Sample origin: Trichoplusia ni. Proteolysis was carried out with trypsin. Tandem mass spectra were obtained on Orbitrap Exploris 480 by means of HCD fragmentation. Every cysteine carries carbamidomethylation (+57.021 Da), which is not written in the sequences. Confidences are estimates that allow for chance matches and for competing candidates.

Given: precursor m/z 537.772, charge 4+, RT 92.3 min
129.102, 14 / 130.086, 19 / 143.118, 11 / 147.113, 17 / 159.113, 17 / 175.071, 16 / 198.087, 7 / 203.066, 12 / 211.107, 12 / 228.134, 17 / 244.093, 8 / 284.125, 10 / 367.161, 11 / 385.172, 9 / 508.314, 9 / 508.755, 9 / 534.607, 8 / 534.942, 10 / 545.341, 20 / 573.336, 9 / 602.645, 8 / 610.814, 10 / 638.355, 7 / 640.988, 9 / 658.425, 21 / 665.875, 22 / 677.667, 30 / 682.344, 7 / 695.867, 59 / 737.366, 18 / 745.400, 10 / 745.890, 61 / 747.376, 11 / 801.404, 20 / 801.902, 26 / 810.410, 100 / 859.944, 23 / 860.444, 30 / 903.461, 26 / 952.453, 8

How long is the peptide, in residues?
Number of residues: 17.

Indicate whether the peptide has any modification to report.
Negative.

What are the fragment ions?
147.113  y1 +K
508.314  y8++
665.875  y10++ +WE
745.890  y11++ +C
810.410  y12++ +E
859.944  y13++ +V
903.461  y14++ +S
602.645  y14+++
640.988  y15+++ +D
228.134  b2 +VQ
129.102  y1-H2O
130.086  y1-NH3
801.404  y12-H2O++
801.902  y12-NH3++
952.453  y15-NH3++
211.107  b2-NH3
175.071  DS-CO internal
203.066  DS internal
244.093  QD internal
860.444  y13++ isotope

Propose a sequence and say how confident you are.
1) VQDSVECWEARLRCIVK, confident, 99%

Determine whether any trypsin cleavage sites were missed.
2 skipped, after R11 and R13.

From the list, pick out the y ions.
y1, y8, y10, y11, y12, y13, y14 and y15.

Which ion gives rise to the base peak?
At m/z 810.410: y12++, corresponding to the last 12 residues (ECWEARLRCIVK), charge 2+.

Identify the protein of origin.
Protein purity of essence (LOC113494523, A0A7E5VK81), residues 4003 to 4019.